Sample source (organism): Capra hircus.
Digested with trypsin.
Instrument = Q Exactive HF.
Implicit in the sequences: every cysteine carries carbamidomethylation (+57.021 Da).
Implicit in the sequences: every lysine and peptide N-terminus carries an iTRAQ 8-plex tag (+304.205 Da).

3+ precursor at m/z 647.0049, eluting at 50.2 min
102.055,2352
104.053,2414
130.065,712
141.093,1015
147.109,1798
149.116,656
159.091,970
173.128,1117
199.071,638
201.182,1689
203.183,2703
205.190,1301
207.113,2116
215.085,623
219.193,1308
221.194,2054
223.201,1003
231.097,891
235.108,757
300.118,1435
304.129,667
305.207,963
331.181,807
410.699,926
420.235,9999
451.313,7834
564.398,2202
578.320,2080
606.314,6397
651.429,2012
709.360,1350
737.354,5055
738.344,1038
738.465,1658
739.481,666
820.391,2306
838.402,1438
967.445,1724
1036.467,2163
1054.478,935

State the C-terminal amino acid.
K, lysine.

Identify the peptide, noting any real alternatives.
{"DWMTESFSSLK": "99%"}

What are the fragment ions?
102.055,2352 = immonium E
104.053,2414 = immonium M
130.065,712 = n/a
141.093,1015 = n/a
147.109,1798 = n/a
149.116,656 = n/a
159.091,970 = immonium W
173.128,1117 = n/a
199.071,638 = n/a
201.182,1689 = n/a
203.183,2703 = n/a
205.190,1301 = n/a
207.113,2116 = internal SF-CO
215.085,623 = n/a
219.193,1308 = n/a
221.194,2054 = n/a
223.201,1003 = n/a
231.097,891 = internal TE
235.108,757 = internal SF
300.118,1435 = n/a
304.129,667 = n/a
305.207,963 = n/a
331.181,807 = n/a
410.699,926 = n/a
420.235,9999 = b1
451.313,7834 = y1
564.398,2202 = y2
578.320,2080 = a2
606.314,6397 = b2
651.429,2012 = y3
709.360,1350 = a3
737.354,5055 = b3
738.344,1038 = n/a
738.465,1658 = y4
739.481,666 = n/a
820.391,2306 = b4-H2O
838.402,1438 = b4
967.445,1724 = b5
1036.467,2163 = b6-H2O
1054.478,935 = b6

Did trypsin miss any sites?
Missed cleavages: none.